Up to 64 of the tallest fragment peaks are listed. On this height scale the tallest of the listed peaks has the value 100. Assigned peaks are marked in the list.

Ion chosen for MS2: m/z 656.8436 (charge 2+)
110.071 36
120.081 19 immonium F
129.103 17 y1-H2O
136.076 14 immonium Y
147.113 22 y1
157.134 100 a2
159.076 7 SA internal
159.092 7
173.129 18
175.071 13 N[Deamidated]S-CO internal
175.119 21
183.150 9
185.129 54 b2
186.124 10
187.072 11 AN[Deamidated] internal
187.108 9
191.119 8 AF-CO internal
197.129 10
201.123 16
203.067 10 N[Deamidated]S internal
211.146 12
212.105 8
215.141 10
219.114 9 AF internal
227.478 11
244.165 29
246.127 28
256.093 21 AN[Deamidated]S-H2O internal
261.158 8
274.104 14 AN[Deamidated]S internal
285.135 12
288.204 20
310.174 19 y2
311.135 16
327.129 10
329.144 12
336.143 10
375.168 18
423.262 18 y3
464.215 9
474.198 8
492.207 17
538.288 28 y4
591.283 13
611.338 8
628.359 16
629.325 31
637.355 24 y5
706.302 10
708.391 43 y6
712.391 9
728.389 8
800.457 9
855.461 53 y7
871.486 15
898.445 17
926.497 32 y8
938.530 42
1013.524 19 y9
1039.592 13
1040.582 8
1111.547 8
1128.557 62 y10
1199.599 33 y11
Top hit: LAN[Deamidated]SAFAVDLYK
Match confidence: 99%
Competing matches: none close
PTMs: deamidation on N3; Theoretical neutral mass: 1311.6711 Da; Precursor mass error: +1.2 ppm; Precursor neutral mass: 1311.673 Da; Residues the ladder does not order: none

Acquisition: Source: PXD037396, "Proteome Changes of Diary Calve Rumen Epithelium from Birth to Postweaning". The sample was obtained from Bos taurus. Conditions of this sample: strain: Holstein; material: rumen epithelium. The protease here was trypsin. The spectra come from Q Exactive HF, and fragmentation was by HCD.